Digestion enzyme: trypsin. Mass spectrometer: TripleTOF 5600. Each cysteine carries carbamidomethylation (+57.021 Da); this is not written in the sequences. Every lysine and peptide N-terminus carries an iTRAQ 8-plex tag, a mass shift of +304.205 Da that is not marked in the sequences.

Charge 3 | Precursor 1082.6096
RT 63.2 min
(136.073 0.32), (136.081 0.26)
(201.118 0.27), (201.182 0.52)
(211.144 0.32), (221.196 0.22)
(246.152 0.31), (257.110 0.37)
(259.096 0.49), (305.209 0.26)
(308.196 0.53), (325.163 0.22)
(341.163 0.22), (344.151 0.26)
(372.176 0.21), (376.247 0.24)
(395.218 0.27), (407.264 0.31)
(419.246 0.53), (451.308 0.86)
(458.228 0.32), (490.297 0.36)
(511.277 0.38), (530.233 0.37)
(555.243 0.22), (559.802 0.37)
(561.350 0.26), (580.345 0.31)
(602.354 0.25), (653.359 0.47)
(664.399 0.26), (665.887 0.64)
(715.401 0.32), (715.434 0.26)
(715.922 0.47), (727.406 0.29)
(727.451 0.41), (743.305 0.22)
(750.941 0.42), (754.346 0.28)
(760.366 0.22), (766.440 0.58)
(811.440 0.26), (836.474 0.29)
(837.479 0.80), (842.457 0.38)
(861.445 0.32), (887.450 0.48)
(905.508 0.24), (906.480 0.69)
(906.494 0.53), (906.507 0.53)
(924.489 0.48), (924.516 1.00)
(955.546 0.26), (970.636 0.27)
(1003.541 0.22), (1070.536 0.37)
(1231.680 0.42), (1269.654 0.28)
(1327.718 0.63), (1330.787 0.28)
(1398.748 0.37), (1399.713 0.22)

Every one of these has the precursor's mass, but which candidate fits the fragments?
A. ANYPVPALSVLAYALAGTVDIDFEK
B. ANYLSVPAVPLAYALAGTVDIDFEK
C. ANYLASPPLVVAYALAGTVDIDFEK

Answer C: ANYLASPPLVVAYALAGTVDIDFEK.

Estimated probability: 0.99
Peak assignments:
308.196,int. PPL
376.247,b1+
407.264,int. PPLV
490.297,b2+
653.359,b3+
766.440,b4+
837.479,b5+
842.457,y4+
906.494,b6-H2O+
924.516,b6+
955.546,y5+
1003.541,b7-H2O+
1231.680,b9+
1327.718,y9+
1330.787,b10+
1398.748,y10+